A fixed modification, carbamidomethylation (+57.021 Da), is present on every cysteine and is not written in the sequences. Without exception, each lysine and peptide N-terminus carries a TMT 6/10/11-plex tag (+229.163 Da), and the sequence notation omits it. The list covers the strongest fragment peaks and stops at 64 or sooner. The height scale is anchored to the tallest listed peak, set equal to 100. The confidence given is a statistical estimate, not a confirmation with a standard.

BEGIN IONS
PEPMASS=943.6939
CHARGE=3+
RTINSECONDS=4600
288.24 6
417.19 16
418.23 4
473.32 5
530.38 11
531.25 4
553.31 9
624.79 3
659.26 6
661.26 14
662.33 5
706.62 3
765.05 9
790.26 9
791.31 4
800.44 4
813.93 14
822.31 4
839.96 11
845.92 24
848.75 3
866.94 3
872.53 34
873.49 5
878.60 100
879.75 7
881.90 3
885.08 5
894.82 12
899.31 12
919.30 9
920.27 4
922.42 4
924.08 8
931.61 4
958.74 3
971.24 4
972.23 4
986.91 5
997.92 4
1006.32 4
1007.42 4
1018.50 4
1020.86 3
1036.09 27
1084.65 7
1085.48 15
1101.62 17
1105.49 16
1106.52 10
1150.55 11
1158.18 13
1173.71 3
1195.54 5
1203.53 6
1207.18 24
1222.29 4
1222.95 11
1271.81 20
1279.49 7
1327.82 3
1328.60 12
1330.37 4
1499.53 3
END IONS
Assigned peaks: y2 +IR 288.24; y3 +E 417.19; y5 +ML 661.26; y6 +E 790.26; y7 +E 919.30; y10 +S(+79.97)ED 1330.37; y12^2 +S(+79.97)E 813.93; b3 +TAA 473.32; b5 +GE 659.26; b6 +Y 822.31; b9 +DS(+79.97)V 1203.53; b11 +S(+79.97)E 1499.53; b18^2 1207.18; b19^2 +E 1271.81; b20^2 +I 1327.82; y12-98^2 765.05; b8-98 1006.32; b9-98 1105.49; b15-98^2 971.24; b16-98^2 1036.09; b18-98^2 1158.18; b19-98^2 1222.95; y4 or b4 530.38; b17-98^2 or y17-98^2 1101.62; y17^2 or b17^2 1150.55; y3 M+1 418.23; y5 M+1 662.33; y6 M+1 791.31; y7 M+1 920.27; b9-98 M+1 1106.52
Sequences that fit: {"TAAGEYDS(+79.97)VS(+79.97)ES(+79.97)EDEEMLEIR": "98%"}
Modifications: phosphorylation on S8, phosphorylation on S10 and phosphorylation on S12
Molecular formula: C104[13C]4H173N25[15N]O54P3S
Theoretical neutral mass: 2828.0629 Da
Mass error: -1.1 ppm
Cleavages seen: 11 of 20

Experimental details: Organism(s): Homo sapiens. Recorded for this sample: strain: HEK293T; material: cells; extract: phosphopeptide enrichment (Fe-NTA); fraction: 3. Peptides were generated by digestion with trypsin. Mass spectrometer: Orbitrap Fusion Lumos. Fragmentation method: CID. The fragment scans are low resolution (about ±0.5 m/z).